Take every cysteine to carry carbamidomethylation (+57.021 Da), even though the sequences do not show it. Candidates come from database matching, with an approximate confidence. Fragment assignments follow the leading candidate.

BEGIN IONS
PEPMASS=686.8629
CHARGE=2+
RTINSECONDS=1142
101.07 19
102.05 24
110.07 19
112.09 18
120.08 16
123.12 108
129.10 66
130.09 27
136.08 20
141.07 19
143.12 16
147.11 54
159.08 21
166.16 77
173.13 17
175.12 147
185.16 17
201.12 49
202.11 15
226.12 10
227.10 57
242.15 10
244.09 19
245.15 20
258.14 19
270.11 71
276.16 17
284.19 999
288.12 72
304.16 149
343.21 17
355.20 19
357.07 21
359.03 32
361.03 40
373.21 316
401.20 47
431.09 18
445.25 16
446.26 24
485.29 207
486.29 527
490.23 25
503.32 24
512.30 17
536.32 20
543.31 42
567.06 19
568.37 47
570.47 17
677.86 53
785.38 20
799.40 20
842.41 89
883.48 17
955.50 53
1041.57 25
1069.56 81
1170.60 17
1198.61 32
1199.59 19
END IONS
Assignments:
175.12,y1+
304.16,y2+
490.23,y4+
543.31,y10++
159.08,b2+
288.12,b3+
401.20,b4+
1069.56,b11+
1198.61,b12+
785.38,y7-NH3+
842.41,y8-NH3+
955.50,y9-NH3+
141.07,b2-H2O+
270.11,b3-H2O+
373.21,a4+
1041.57,a11+
1170.60,a12+
677.86,precursor-H2O++
102.05,immonium E
112.09,immonium R-NH3
Best hit: ASELLGGVRGEER (99%)
PTMs: none
Chemical formula: C56H97N19O21
Theoretical neutral mass: 1371.7106 Da
Mass error: +0.4 ppm
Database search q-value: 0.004
Neutral mass: 1371.711 Da
Order not shown by the fragments: A1-S2, L5-R9, G10-E11

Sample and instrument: enzyme=trypsin. MS instrument: Q Exactive HF | fragmentation: HCD.